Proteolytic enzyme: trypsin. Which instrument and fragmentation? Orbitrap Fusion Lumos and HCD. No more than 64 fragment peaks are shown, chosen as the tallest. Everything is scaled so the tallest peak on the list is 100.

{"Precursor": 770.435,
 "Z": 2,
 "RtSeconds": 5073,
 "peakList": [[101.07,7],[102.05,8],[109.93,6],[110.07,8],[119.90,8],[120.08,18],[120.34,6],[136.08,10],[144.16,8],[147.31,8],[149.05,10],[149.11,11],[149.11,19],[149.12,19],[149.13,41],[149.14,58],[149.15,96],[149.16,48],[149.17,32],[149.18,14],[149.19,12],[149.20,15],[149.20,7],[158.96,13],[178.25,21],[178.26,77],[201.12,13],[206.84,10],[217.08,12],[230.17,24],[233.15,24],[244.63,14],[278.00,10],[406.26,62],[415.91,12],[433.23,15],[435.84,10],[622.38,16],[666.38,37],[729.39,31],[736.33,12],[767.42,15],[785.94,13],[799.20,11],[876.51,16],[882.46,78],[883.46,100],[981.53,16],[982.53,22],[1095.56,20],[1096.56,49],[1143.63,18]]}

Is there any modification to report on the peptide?
Yes. Present: a TMTpro tag on the N-terminus.

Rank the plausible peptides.
(+304.21)-TPYTDVNIVTI
Posterior probability: 0.99
Next best: none

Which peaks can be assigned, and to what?
immonium Y (136.08); y2 (233.15); b1 (406.26); b3 (666.38); b4 (767.42); b5 (882.46); b6 (981.53); b7 (1095.56)

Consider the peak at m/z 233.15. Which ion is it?
The ion y2 gives the peak at m/z 233.15; it corresponds to the last 2 residues (TI), charge 1+.

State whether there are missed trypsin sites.
No, none.

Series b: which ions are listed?
b1, b3, b4, b5, b6 and b7.

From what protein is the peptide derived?
Isocitrate dehydrogenase [NAD] subunit alpha, mitochondrial (Idh3a, Q9D6R2), residues 135 to 145.